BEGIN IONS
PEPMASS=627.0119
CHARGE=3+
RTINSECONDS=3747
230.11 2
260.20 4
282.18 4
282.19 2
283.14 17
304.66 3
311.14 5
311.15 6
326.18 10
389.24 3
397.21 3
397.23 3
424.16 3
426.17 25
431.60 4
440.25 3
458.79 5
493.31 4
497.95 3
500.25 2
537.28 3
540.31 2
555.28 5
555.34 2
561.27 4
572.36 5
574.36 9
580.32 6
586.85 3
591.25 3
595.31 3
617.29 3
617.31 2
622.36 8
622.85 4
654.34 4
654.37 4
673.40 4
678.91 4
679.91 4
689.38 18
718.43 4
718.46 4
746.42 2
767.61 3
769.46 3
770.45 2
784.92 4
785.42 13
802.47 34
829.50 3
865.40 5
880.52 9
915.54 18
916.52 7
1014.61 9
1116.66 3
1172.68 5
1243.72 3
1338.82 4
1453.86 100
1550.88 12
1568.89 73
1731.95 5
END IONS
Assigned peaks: 260.20 -> y2+ +IK | 389.24 -> y3+ +E | 574.36 -> y5+ +GK | 689.38 -> y6+ +D | 802.47 -> y7+ +I | 915.54 -> y8+ +L | 1014.61 -> y9+ +V | 1172.68 -> y11+ +GT | 586.85 -> y11++ | 1243.72 -> y12+ +A | 622.36 -> y12++ | 678.91 -> y13++ +L | 1453.86 -> y14+ +P | 1568.89 -> y15+ +D | 1731.95 -> y16+ +Y | 311.14 -> b2+ +FY | 426.17 -> b3+ +D | 865.40 -> b8+ | 1338.82 -> y13-H2O+ | 718.43 -> y14-H2O++ | 1550.88 -> y15-H2O+ | 283.14 -> a2+ | 230.11 -> internal AGT | 282.18 -> internal PLA | 397.21 -> internal DPLA
Best match: FYDPLAGTVLIDGKEIK - very strong
Mods: none
Calculated monoisotopic mass: 1878.0139 Da
Precursor error: +0.0 ppm
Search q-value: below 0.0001
Protein: ATP binding cassette subfamily B member 1 (ABCB1, A0A3Q1MB23)
Protein's organism: Bos taurus
Neutral mass: 1878.014 Da
Residues whose order the peaks leave open: G7-T8, G13-K14, I16-K17

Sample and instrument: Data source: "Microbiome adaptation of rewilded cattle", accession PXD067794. Source organism: Bos taurus. Sample conditions: material: feces; setting: rewilded free-ranging herd, forest and coastal foraging; extract: microbial cell protein, in-gel tryptic digest. Digestion of the proteins employed trypsin. The spectra were recorded on timsTOF Pro.